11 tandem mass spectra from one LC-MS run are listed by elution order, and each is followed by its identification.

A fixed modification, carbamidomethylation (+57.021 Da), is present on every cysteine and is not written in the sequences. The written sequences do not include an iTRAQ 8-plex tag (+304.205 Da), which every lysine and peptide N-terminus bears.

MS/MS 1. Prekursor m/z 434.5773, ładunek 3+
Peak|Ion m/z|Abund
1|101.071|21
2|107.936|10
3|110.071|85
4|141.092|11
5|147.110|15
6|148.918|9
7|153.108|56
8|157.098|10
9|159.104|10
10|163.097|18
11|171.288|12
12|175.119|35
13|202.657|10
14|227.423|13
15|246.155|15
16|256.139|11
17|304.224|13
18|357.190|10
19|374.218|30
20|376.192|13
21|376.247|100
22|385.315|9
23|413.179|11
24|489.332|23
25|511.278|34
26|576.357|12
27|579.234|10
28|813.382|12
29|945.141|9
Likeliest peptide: ALSSQHQAR
Posterior probability: 99%
Other contenders: -
Mass error: -4.1 ppm
Measured neutral mass: 1300.710 Da
Matched peaks:
101.071: Q immonium
110.071: H immonium
175.119: y1
246.155: y2
256.139: y4 2+
357.190: y3-NH3
374.218: y3
376.247: b1
489.332: b2
511.278: y4
576.357: b3
813.382: y7

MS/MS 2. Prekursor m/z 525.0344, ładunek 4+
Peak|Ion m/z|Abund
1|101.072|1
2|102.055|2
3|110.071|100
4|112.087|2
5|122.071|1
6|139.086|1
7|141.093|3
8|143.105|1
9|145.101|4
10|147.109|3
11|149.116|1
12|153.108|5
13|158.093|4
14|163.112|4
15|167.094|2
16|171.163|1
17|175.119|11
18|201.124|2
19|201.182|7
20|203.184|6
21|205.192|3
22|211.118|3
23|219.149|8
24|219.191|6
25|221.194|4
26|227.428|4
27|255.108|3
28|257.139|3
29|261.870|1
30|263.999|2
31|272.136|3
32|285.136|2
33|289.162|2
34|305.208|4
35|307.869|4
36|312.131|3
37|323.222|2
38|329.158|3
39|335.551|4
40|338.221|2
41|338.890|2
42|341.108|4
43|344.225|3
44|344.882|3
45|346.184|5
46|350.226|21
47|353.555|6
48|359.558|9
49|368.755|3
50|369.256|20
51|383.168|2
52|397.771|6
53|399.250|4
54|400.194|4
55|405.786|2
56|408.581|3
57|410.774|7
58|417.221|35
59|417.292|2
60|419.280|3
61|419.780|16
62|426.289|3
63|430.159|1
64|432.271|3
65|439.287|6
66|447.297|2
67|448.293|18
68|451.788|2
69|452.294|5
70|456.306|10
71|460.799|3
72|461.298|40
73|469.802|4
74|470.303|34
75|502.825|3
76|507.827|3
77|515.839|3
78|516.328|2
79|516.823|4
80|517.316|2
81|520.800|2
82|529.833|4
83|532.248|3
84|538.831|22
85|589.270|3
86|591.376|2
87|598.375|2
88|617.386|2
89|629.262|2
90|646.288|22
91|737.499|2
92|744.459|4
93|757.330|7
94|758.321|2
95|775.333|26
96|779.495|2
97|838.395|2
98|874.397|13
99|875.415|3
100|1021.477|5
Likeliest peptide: KTTHFVEGGDAGNR
Posterior probability: 99%
Other contenders: -
Mass error: -6.6 ppm
Measured neutral mass: 2096.108 Da
Matched peaks:
102.055: E immonium
110.071: H immonium
112.087: R-NH3 immonium
158.093: y1-NH3
175.119: y1
257.139: HF-CO internal
272.136: y2-NH3
285.136: HF internal
289.162: y2
329.158: y3-NH3
346.184: y3
359.558: b4 3+
369.256: b1 2+
400.194: y4-NH3
408.581: b5 3+
410.774: b2-H2O 2+
417.221: y4
419.780: b2 2+
461.298: b3-H2O 2+
470.303: b3 2+
529.833: b4-H2O 2+
532.248: y5
538.831: b4 2+
589.270: y6
629.262: y7-NH3
646.288: y7
737.499: b1
757.330: y8-H2O
758.321: y8-NH3
775.333: y8
874.397: y9
1021.477: y10

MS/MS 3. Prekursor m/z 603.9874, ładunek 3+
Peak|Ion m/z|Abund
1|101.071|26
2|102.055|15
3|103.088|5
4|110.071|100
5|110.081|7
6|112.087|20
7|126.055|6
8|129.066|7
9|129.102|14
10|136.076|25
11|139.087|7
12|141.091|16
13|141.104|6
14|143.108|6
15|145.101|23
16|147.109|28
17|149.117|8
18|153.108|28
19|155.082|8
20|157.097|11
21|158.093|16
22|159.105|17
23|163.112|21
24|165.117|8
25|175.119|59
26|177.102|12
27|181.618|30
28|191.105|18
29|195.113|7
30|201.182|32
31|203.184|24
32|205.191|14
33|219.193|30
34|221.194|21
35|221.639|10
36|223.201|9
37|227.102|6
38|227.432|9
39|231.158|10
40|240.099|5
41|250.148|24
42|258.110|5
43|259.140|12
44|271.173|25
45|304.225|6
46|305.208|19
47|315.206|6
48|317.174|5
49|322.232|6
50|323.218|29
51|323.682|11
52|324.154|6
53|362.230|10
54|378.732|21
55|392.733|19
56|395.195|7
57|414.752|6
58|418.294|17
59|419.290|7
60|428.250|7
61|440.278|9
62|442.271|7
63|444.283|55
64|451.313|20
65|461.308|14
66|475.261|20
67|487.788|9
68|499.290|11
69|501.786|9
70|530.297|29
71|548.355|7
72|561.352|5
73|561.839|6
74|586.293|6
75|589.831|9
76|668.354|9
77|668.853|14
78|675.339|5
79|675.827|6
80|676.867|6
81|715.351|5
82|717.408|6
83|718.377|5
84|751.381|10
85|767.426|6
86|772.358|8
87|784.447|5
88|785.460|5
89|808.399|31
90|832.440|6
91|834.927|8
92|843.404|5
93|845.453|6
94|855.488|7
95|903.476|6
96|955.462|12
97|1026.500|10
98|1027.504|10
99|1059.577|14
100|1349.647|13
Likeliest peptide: RPPEAFGFEQATR
Posterior probability: 99%
Other contenders: -
Mass error: -4.0 ppm
Measured neutral mass: 1808.940 Da
Matched peaks:
101.071: Q immonium
102.055: E immonium
112.087: R-NH3 immonium
158.093: y1-NH3
175.119: y1
231.158: b1 2+
259.140: y2-NH3
271.173: b2-NH3 2+
324.154: PPE internal
392.733: b4 2+
395.195: PPEA internal
428.250: b5 2+
461.308: b1
475.261: y4
501.786: b6 2+
530.297: b7 2+
586.293: y5-H2O
668.354: b9 2+
668.853: b9 2+ M+1
675.339: y12 2+
751.381: y6
767.426: b4-NH3
784.447: b4
808.399: y7
855.488: b5
955.462: y8
1026.500: y9
1027.504: y9 M+1
1059.577: b7
1349.647: y12

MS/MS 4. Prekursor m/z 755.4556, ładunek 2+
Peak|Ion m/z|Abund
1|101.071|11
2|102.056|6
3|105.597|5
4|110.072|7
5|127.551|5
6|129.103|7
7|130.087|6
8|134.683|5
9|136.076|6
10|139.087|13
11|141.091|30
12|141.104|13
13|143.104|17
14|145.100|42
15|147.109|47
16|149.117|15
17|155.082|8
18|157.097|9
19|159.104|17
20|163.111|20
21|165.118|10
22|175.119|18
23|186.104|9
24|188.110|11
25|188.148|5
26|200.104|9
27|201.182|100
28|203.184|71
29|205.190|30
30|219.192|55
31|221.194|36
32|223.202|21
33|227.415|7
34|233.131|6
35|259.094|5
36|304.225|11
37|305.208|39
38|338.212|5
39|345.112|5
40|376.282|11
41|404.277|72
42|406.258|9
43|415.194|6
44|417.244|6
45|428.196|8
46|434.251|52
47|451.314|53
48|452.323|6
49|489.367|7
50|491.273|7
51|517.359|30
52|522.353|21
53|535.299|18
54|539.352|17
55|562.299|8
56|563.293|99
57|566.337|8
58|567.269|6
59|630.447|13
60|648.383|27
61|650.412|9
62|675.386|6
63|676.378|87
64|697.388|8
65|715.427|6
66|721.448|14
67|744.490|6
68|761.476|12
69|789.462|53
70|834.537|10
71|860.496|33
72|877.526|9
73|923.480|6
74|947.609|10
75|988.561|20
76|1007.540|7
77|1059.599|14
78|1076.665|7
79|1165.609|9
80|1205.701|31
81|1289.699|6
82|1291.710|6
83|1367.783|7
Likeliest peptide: EEILAQAK
Posterior probability: 99%
Other contenders: -
Mass error: -3.8 ppm
Measured neutral mass: 1508.897 Da
Matched peaks:
101.071: Q immonium
102.056: E immonium
406.258: a1
434.251: b1
451.314: y1
522.353: y2
535.299: a2
563.293: b2
648.383: a3
650.412: y3
676.378: b3
721.448: y4
789.462: b4
834.537: y5
860.496: b5
947.609: y6
988.561: b6
1059.599: b7
1076.665: y7

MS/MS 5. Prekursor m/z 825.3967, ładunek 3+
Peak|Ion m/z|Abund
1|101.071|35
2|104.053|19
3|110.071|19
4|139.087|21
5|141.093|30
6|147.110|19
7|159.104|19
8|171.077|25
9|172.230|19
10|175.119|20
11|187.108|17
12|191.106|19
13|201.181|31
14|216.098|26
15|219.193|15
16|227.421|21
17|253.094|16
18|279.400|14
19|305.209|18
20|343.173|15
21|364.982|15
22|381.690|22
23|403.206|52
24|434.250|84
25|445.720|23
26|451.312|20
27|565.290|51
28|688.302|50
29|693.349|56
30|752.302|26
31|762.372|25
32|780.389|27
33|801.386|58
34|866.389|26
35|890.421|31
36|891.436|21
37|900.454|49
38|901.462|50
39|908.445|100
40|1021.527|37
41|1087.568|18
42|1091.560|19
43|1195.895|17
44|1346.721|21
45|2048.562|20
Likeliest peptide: EMQSQISDTSVVLSM(+15.99)DNNR
Posterior probability: 99%
Other contenders: -
Mass error: -2.0 ppm
Measured neutral mass: 2473.168 Da
Matched peaks:
101.071: Q immonium
104.053: M immonium
175.119: y1
187.108: SV internal
216.098: QS internal
403.206: y3
434.250: b1
565.290: b2
688.302: y6-CH4SO
693.349: b3
752.302: y6
762.372: b4-H2O
780.389: b4
801.386: y7-CH4SO
890.421: b5-H2O
891.436: y16 2+
900.454: y8-CH4SO
901.462: y8-CH4SO M+1
908.445: b5
1021.527: b6

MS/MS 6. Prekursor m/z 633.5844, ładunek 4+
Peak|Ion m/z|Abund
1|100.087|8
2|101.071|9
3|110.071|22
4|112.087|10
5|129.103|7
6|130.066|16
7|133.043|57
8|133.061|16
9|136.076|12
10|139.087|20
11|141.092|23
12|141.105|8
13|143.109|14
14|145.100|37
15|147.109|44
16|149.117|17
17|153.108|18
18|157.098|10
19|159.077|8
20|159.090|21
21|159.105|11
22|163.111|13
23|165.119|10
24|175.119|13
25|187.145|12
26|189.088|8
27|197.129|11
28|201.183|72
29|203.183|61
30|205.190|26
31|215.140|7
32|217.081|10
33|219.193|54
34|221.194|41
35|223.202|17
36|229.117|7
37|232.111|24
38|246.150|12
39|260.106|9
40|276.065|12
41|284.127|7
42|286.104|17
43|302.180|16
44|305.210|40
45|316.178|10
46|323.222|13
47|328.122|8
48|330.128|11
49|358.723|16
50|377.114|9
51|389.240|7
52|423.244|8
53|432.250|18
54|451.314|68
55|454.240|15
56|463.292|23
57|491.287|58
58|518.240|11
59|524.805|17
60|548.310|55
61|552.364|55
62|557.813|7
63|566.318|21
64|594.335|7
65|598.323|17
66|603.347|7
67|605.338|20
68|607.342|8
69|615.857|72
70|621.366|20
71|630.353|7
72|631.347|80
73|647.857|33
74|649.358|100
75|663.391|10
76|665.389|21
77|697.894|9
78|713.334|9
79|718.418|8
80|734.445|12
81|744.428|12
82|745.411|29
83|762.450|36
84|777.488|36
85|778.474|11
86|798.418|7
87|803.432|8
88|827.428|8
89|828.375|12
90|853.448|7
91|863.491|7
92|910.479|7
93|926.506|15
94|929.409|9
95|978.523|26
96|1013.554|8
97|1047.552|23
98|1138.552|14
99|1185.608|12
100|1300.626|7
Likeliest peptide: WGTLTDCVVM(+15.99)RDPQTK
Posterior probability: 99%
Other contenders: -
Mass error: -1.9 ppm
Measured neutral mass: 2530.308 Da
Matched peaks:
101.071: Q immonium
112.087: R-NH3 immonium
133.043: C(cam) immonium
159.090: W immonium
305.210: intact tag
377.114: TDC internal
389.240: y4 2+
451.314: y1
463.292: a1
491.287: b1
518.240: VM(+15.99)RD internal
524.805: y6 2+
548.310: b2
552.364: y2
598.323: y7 2+
615.857: y8-CH4SO 2+
621.366: a3
631.347: b3-H2O
647.857: y8 2+
649.358: b3
663.391: y3-NH3
734.445: a4
744.428: b4-H2O
762.450: b4
777.488: y4
863.491: b5
978.523: b6
1138.552: b7

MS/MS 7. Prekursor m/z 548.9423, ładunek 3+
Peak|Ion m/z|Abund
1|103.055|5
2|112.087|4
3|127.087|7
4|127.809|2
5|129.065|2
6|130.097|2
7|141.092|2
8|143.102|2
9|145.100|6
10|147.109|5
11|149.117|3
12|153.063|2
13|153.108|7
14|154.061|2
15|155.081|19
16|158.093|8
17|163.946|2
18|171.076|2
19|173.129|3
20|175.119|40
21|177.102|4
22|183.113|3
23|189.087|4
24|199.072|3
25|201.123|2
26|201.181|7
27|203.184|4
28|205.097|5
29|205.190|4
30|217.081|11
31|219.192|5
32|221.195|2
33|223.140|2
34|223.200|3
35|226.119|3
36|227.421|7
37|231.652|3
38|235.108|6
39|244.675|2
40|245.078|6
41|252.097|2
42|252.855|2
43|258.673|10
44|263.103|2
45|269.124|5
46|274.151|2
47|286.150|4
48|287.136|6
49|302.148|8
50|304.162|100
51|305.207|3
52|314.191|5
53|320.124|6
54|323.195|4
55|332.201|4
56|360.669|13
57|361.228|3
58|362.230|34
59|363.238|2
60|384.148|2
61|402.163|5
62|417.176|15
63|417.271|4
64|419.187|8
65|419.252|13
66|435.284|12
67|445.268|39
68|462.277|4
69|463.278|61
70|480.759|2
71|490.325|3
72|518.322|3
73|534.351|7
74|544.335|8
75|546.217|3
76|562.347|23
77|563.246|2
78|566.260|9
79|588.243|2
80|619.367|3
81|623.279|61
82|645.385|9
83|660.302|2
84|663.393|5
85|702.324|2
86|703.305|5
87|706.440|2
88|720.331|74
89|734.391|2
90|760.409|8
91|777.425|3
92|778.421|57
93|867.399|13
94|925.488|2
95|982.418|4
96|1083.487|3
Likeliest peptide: GTVTDFPGFDER
Posterior probability: 99%
Other contenders: -
Mass error: -2.9 ppm
Measured neutral mass: 1643.805 Da
Matched peaks:
112.087: R-NH3 immonium
127.087: PG-CO internal
155.081: PG internal
158.093: y1-NH3
173.129: TV-CO internal
175.119: y1
177.102: GF-CO internal
183.113: TV-H2O internal
189.087: TD-CO internal
199.072: TD-H2O internal
201.123: TV internal
205.097: GF internal
217.081: TD internal
235.108: DF-CO internal
245.078: DE internal
263.103: DF internal
286.150: y2-H2O
287.136: y2-NH3
302.148: FPG internal
304.162: y2
320.124: GFD internal
360.669: y6 2+
362.230: b1
402.163: y3-NH3
417.176: DFPG internal
419.187: y3
435.284: a2
445.268: b2-H2O
463.278: b2
534.351: a3
544.335: b3-H2O
546.217: PGFDE internal
562.347: b3
566.260: y4
623.279: y5
645.385: b4-H2O
663.393: b4
702.324: y6-H2O
703.305: y6-NH3
720.331: y6
760.409: b5-H2O
778.421: b5
867.399: y7
925.488: b6
982.418: y8
1083.487: y9

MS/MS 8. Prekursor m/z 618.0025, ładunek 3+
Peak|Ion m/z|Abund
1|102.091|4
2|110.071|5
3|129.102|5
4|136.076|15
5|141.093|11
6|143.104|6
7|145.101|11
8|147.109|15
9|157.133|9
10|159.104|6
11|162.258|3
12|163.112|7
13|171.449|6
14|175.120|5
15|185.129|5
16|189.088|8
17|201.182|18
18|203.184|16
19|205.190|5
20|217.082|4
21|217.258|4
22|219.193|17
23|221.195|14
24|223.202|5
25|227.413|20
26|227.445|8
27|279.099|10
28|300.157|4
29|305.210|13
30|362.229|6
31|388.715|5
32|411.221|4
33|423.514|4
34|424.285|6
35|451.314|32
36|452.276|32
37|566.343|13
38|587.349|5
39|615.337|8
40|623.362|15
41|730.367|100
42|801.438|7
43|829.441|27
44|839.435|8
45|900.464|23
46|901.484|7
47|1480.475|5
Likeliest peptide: FYDVALDTGDK
Posterior probability: 99%
Other contenders: -
Mass error: -1.0 ppm
Measured neutral mass: 1850.986 Da
Matched peaks:
136.076: Y immonium
157.133: AL-CO internal
185.129: AL internal
217.082: DT internal
305.210: intact tag
411.221: y5-H2O 2+
424.285: a1
451.314: y1
452.276: b1
566.343: y2
587.349: a2
615.337: b2
623.362: y3
730.367: b3
801.438: a4
829.441: b4
839.435: y5
900.464: b5

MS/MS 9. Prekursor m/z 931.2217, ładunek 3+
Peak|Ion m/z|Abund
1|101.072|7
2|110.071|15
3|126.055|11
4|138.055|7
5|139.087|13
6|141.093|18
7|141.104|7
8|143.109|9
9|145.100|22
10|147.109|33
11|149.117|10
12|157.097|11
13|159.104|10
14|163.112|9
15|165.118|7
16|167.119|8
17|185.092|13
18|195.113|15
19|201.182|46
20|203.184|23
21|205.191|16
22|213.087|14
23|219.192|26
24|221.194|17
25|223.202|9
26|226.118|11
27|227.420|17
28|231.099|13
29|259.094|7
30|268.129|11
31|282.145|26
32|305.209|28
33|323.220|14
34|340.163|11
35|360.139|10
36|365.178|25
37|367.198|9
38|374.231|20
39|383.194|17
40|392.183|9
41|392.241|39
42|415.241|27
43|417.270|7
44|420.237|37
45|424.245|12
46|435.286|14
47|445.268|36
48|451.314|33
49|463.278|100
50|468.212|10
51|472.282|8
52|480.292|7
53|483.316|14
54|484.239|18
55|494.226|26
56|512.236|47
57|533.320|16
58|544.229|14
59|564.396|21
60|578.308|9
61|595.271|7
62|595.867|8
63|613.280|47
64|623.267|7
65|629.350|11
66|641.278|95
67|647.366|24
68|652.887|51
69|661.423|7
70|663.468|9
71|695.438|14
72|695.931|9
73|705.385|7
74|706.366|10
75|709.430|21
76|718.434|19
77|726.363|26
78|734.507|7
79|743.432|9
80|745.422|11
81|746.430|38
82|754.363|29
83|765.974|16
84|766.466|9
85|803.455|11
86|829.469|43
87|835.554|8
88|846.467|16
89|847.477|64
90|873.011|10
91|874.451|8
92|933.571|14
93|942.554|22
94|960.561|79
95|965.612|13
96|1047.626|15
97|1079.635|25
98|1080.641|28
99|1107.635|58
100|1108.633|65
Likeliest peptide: DIKPQNLLVDPDTAVLK
Posterior probability: 99%
Other contenders: -
Mass error: -6.8 ppm
Measured neutral mass: 2790.643 Da
Matched peaks:
101.072: Q immonium
305.209: intact tag
392.241: a1
420.237: b1
451.314: y1
483.316: b3 2+
533.320: b2
564.396: y2
595.867: b5 2+
652.887: b6 2+
663.468: y3
709.430: b7 2+
734.507: y4
765.974: b8 2+
835.554: y5
873.011: b10 2+
965.612: b3
1047.626: y7

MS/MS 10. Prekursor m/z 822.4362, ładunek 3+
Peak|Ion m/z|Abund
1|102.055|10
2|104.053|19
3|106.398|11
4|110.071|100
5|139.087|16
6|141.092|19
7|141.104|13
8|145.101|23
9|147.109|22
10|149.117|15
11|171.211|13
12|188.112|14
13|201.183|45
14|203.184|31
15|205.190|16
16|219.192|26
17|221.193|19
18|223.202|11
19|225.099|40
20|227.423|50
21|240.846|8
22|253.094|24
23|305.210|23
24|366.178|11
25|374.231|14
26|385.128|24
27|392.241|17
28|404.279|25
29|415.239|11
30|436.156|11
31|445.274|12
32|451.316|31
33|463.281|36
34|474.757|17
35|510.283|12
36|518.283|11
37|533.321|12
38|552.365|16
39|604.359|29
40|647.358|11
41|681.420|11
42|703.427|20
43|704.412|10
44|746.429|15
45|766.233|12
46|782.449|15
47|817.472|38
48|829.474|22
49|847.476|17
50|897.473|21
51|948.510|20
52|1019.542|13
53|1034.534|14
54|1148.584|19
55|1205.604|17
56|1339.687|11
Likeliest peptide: VEAVNMAEGIIHDTETK
Posterior probability: 99%
Other contenders: -
Mass error: -9.1 ppm
Measured neutral mass: 2464.287 Da
Matched peaks:
102.055: E immonium
104.053: M immonium
110.071: H immonium
305.210: intact tag
366.178: IHD internal
404.279: b1
451.316: y1
533.321: b2
552.365: y2
604.359: b3
703.427: b4
782.449: y4
817.472: b5
897.473: y5
948.510: b6
1019.542: b7
1034.534: y6
1148.584: b8
1205.604: b9

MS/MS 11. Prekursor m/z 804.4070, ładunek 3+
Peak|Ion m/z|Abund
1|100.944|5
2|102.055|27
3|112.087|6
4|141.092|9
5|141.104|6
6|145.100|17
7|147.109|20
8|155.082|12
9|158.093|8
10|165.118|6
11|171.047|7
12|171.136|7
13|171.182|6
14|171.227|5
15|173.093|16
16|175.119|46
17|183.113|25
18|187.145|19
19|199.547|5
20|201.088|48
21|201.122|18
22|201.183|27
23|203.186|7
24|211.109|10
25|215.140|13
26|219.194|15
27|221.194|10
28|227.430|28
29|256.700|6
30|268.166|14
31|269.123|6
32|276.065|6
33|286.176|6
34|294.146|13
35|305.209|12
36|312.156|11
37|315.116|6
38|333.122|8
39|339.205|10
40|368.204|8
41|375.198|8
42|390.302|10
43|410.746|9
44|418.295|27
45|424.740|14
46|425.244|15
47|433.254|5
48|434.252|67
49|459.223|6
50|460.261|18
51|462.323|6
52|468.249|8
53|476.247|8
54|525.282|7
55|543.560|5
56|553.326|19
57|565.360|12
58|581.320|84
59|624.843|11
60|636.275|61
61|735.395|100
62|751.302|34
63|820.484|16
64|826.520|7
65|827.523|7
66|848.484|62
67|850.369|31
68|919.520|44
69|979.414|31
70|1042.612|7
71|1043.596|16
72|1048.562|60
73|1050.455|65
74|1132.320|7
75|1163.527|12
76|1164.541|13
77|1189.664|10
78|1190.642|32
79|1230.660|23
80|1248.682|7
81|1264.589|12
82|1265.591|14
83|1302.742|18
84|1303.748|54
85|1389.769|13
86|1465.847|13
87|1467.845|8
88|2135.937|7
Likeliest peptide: EFPGLAEVTIAEVDCTAER
Posterior probability: 99%
Other contenders: -
Mass error: -0.1 ppm
Measured neutral mass: 2410.199 Da
Matched peaks:
102.055: E immonium
112.087: R-NH3 immonium
155.082: PG internal
158.093: y1-NH3
173.093: TA internal
175.119: y1
183.113: VT-H2O internal
187.145: TI-CO internal
201.088: AE internal
201.122: VT internal
215.140: TI internal
268.166: PGL internal
276.065: DC internal
286.176: TIA internal
333.122: CTA internal
375.198: y3
434.252: b1
459.223: y4-NH3
476.247: y4
553.326: a2
581.320: b2
636.275: y5
735.395: b4
751.302: y6
820.484: a5
848.484: b5
850.369: y7
919.520: b6
979.414: y8
1048.562: b7
1050.455: y9
1163.527: y10
1230.660: b9-H2O
1248.682: b9
1264.589: y11
1265.591: y11 M+1

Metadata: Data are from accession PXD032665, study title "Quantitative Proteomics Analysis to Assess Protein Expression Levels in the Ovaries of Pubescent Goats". Species of origin: Capra hircus. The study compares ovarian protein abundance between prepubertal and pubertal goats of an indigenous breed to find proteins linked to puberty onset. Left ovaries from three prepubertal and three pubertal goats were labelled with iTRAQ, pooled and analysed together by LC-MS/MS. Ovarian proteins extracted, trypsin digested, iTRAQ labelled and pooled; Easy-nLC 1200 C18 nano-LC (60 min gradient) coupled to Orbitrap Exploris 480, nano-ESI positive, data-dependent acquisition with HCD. Conditions of this sample: strain: Anhui white goat; material: ovary; itraq mix: prepubertal and pubertal ovaries. Digestion: trypsin.